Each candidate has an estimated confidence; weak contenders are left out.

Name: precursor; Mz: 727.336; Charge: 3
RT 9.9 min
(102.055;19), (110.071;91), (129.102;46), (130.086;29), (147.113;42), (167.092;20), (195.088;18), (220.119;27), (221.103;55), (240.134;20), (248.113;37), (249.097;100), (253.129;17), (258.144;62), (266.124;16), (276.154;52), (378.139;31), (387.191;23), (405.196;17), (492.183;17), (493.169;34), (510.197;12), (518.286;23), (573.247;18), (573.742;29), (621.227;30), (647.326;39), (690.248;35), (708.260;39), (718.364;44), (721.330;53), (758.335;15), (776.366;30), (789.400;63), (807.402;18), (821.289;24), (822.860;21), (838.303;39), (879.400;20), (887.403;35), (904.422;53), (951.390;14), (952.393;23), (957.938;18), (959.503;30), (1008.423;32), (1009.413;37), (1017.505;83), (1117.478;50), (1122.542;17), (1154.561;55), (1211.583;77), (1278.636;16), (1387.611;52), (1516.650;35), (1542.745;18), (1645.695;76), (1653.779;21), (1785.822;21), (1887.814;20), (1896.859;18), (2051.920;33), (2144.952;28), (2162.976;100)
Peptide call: QHEDQSMIGHLQEELEEK, 0.99
Elemental formula: C90H142N26O35S
Bonds covered: 15 of 17
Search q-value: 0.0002
Assignments: 102.06 immonium E | 110.07 immonium H | 129.10 y1-H2O | 130.09 y1-NH3 | 147.11 y1 | 167.09 internal GH-CO | 195.09 internal GH | 248.11 b2-H2O | 249.10 b2-NH3 | 258.14 y2-H2O | 266.12 b2 | 276.15 y2 | 378.14 b3-NH3 | 387.19 y3-H2O | 405.20 y3 | 492.18 b4-H2O | 493.17 b4-NH3 | 510.20 b4 | 518.29 y4 | 573.25 b10-H2O++ | 621.23 b5-NH3 | 647.33 y5 | 708.26 b6-NH3 | 721.33 precursor-H2O+++ | 758.34 b13-H2O++ | 776.37 y6 | 822.86 b14-H2O++ | 838.30 b7-H2O | 879.40 b15-H2O++ | 887.40 y7-NH3 | 904.42 y7 | 951.39 b8-H2O | 957.94 y16++ | 1008.42 b9-H2O | 1009.41 b9-NH3 | 1017.51 y8 | 1154.56 y9 | 1211.58 y10 | 1387.61 b12-NH3 | 1516.65 b13-NH3 | 1542.75 y13 | 1645.70 b14-NH3 | 1653.78 y14-NH3 | 1785.82 y15 | 1887.81 b16-NH3 | 1896.86 y16-H2O | 2051.92 y17

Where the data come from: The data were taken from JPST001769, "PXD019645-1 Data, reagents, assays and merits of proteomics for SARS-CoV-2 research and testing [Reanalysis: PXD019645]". The proteins were cleaved with trypsin. The instrument was Orbitrap Fusion Lumos.